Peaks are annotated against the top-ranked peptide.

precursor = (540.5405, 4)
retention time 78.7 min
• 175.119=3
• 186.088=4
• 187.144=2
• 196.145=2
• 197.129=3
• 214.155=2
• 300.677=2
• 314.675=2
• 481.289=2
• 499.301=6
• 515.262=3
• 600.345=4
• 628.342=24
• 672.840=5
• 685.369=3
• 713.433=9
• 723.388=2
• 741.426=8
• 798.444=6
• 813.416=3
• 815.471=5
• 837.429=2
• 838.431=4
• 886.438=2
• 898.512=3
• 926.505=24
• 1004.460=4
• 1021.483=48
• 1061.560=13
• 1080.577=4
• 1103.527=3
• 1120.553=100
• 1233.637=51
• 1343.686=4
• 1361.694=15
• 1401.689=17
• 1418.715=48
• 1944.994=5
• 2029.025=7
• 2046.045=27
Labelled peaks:
  175.119 y1 +R
  1021.483 y9
  1120.553 y10 +V
  1233.637 y11 +I
  1361.694 y12 +Q
  1418.715 y13 +G
  1944.994 y17
  2046.045 y18 +T
  499.301 b4
  628.342 b5 +E
  314.675 b5++
  741.426 b6 +I
  798.444 b7 +G
  926.505 b8 +Q
  1004.460 y9-NH3
  1103.527 y10-NH3
  1343.686 y12-H2O
  672.840 y12-NH3++
  1401.689 y13-NH3
  886.438 y16-NH3++
  2029.025 y18-NH3
  197.129 b2-H2O
  481.289 b4-H2O
  187.144 a2
  600.345 a5
  713.433 a6
  898.512 a8
  186.088 internal GQ
Assignment: ITRQEIGQIVGC(cam)SRETVGR (very high, 99%)
Mods: carbamidomethylation on C12
Calculated monoisotopic mass: 2158.1277 Da
Backbone bonds with an ion: 10 of 18
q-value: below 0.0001

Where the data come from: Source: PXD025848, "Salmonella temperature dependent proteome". Taxonomy: Salmonella enterica subsp. enterica serovar Typhimurium str. 14028S. The study examines how Salmonella Typhimurium adapts its proteome to growth outside the host, combining nutrient-rich (LB) or minimal (PCN) medium with growth temperatures from 8 °C to 37 °C. Whole-cell lysates of wild-type cultures at late-log phase were analysed by label-free quantification, with three biological replicates per condition. Each lower temperature was compared with 37 °C in the same medium. Sample conditions: strain: 14028s (NCTC 12023); genotype: wild type; material: whole cell lysate; treatment: growth temperature 20 °C; medium: LB medium. Digestion protease: trypsin. Instrument used: Q Exactive.